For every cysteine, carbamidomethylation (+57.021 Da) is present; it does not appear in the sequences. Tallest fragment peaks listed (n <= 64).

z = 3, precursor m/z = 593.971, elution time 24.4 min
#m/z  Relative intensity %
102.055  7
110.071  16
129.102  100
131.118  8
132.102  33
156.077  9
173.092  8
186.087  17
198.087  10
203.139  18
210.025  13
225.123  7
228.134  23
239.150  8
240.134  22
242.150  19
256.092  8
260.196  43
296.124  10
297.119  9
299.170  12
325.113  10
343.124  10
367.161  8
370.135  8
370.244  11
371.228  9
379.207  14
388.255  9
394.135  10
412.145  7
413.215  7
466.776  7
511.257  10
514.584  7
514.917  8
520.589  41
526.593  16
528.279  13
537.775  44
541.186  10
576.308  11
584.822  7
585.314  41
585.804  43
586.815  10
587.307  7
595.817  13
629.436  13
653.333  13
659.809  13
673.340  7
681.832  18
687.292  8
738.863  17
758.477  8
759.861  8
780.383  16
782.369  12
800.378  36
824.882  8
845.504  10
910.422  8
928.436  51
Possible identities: {"LQHGAKPNATTAN(deam)GNTAL": 0.85, "anything else": 0.15}
Mods: deamidation on N13
Molecular formula: C74H122N24O27
Monoisotopic mass: 1778.8911 Da
Intensity explained: 18%
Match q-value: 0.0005
Species: Homo sapiens
Ions assigned: {"imm. H": 110.071, "y1": 132.102, "y2": 203.139, "b2-17": 225.123, "b2": 242.150, "b3": 379.207, "b12-18^2": 586.815, "b12-17^2": 587.307, "b12^2": 595.817, "b13^2": 653.333, "b15^2": 738.863, "b16-18^2": 780.383}

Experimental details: Sample species: Homo sapiens. Conditions of this sample: material: prefrontal cortex, sarkosyl-insoluble filament extract; clinical group: FTLD-TDP type C; extract: sarkosyl-insoluble, chymotrypsin digest; fraction: 1. The protease here was chymotrypsin. The peptide ions were fragmented by HCD; the mass spectrometer was Q Exactive Plus.